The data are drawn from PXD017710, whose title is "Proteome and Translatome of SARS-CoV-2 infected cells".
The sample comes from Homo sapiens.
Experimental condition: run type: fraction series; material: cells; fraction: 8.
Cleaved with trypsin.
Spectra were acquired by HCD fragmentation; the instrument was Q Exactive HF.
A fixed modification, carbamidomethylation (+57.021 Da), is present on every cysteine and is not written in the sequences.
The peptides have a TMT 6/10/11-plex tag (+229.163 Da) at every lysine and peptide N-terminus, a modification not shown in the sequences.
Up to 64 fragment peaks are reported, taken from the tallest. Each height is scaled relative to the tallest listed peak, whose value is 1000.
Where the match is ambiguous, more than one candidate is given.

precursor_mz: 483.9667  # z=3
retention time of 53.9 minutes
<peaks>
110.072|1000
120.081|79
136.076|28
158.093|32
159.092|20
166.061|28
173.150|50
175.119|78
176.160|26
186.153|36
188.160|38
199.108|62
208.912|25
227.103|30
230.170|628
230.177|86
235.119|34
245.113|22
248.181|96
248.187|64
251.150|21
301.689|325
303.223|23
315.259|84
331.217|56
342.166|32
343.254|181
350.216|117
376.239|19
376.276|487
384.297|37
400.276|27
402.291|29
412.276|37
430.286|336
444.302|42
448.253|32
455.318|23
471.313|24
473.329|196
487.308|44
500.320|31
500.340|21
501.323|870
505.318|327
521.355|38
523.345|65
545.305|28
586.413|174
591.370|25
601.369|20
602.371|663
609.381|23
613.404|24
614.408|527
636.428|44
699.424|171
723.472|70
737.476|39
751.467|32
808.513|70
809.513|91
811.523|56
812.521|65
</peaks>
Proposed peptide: LSALHPPEK, 0.99
Formula: C61[13C]8H114N14[15N]2O17; Theoretical neutral mass: 1448.8757 Da; Residues the ladder does not order: none
Assigned peaks: 376.276 [y1], 505.318 [y2], 602.371 [y3], 301.689 [y3++], 699.424 [y4], 350.216 [y4++], 343.254 [b1], 430.286 [b2], 501.323 [b3], 614.408 [b4], 751.467 [b5], 376.239 [b5++], 487.308 [y2-H2O], 412.276 [b2-H2O], 315.259 [a1], 402.291 [a2], 473.329 [a3], 586.413 [a4], 723.472 [a5], 199.108 [internal-PE-CO], 227.103 [internal-PE], 235.119 [internal-HP], 251.150 [internal-LH], 110.072 [imm(H)], 230.170 [whole tag]